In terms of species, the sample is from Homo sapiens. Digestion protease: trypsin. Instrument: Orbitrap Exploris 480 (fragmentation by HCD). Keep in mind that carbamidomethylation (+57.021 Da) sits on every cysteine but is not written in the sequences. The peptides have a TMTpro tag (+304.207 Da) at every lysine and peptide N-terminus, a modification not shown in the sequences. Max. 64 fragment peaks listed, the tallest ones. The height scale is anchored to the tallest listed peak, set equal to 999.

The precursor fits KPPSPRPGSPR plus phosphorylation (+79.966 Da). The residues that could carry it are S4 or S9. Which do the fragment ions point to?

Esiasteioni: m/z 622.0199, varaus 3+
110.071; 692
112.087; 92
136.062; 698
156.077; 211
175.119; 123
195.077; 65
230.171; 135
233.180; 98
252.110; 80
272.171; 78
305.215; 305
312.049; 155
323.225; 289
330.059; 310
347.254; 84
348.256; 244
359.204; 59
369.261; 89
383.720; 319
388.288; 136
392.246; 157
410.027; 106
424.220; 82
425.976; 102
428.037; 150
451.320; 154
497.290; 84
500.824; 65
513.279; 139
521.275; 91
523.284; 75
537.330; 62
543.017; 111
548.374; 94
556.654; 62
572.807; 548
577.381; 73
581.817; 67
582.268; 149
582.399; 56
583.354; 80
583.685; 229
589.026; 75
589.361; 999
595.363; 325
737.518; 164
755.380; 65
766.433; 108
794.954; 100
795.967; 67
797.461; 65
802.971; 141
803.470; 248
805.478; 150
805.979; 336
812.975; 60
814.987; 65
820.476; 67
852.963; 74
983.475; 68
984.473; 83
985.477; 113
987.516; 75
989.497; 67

Ion evidence (y(7)(2+) at 383.720, y(5) at 513.279 and y(7) at 766.433) fits S4, not S9. S4 carries the modification: KPPS[Phospho]PRPGSPR.

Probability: 99%
Peak identities: 175.119 = y(1); 272.171 = y(2); 359.204 = y(3); 513.279 = y(5); 766.433 = y(7); 383.720 = y(7)(2+); 737.518 = b(1); 369.261 = b(1)(2+); 500.824 = b(4)-H3PO4(2+); 589.361 = prec-H3PO4(3+); 112.087 = imm. R-NH3; 305.215 = cleaved tag